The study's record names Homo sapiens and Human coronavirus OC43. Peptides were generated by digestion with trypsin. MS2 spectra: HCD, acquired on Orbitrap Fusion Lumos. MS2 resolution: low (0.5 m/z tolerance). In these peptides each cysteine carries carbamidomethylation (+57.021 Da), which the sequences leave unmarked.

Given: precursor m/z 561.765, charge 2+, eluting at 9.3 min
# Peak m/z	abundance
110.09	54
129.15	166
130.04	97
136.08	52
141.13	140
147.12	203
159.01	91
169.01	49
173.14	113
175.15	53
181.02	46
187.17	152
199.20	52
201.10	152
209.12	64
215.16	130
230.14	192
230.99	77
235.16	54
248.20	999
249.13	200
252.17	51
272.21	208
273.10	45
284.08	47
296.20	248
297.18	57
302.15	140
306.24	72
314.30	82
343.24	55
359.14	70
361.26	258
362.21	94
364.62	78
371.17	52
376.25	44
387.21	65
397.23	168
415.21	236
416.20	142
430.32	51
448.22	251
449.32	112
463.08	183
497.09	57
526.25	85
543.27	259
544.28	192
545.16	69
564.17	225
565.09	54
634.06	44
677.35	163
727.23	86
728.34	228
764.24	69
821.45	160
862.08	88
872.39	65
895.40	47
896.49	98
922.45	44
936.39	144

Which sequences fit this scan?
ADDGSLTSQTK
Match confidence: 99%

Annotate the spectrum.
147.12 y1; 248.20 y2; 376.25 y3; 564.17 y5; 677.35 y6; 821.45 y8; 936.39 y9; 526.25 y10^2; 187.17 b2; 302.15 b3; 359.14 b4; 129.15 y1-18; 230.14 y2-18; 169.01 b2-18; 284.08 b3-18; 159.01 a2; 565.09 y5 13C

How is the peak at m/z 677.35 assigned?
You are looking at y6 at m/z 677.35, which corresponds to the last 6 residues (LTSQTK), charge 1+.

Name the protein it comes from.
E3 ubiquitin-protein ligase HECW2 (HECW2, Q9P2P5, Homo sapiens), residues 497 to 507.

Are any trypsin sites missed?
None were missed.

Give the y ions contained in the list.
y1, y2, y3, y5, y6, y8, y9 and y10.